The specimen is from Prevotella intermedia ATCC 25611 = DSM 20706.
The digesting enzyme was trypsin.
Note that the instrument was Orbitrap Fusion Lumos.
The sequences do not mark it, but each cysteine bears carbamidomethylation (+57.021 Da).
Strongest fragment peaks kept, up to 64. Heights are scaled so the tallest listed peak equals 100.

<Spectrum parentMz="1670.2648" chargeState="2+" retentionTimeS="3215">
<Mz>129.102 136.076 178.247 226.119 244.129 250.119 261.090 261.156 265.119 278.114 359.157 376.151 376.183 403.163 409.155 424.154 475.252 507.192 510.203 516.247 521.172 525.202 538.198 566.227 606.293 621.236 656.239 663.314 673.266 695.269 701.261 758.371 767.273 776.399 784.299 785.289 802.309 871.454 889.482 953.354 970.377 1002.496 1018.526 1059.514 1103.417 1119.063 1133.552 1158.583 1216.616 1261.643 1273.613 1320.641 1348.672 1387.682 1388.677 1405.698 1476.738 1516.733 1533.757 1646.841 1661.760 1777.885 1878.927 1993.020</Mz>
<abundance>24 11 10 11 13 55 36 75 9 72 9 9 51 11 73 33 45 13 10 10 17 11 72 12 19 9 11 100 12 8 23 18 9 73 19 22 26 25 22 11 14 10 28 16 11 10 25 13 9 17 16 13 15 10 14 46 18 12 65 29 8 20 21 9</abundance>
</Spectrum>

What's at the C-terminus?
Lysine, i.e. K.

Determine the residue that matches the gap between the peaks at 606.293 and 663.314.
A gap of 57.021 fits glycine (G), residue mass 57.021.

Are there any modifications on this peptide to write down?
No, none to report.

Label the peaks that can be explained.
y1-18 (129.10), imm(Y) (136.08), y2-17 (244.13), a2 (250.12), b2-17 (261.09), y2 (261.16), int(YT) (265.12), b2 (278.11), y3-17 (359.16), y3 (376.18), int(TWD) (403.16), b3 (409.16), int(YME) (424.15), y4 (475.25), a4 (510.20), b4-17 (521.17), int(MEYT) (525.20), b4 (538.20), int(YTWD) (566.23), y5 (606.29), y6 (663.31), a5 (673.27), b5 (701.26), y15-18^2 (758.37), y7 (776.40), b6-18 (784.30), b6-17 (785.29), b6 (802.31), y8 (889.48), b7-18 (970.38), y9 (1018.53), b8 (1103.42), y22^2 (1119.06), y10 (1133.55), y11 (1261.64), y12 (1348.67), y13-18 (1387.68), y13-17 (1388.68), y13 (1405.70), y14 (1476.74), y15-17 (1516.73), y15 (1533.76), y16 (1646.84), parent-17^2 (1661.76), y17 (1777.89), y18 (1878.93)

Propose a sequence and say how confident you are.
NYMEYTWDGSTLTMLGAGSKDEILGMVDNK (confident, 99%)

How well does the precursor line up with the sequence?
Calculation gives m/z 1670.2645, hence an error of +0.2 ppm.

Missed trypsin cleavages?
Count: 1. Location: after K20.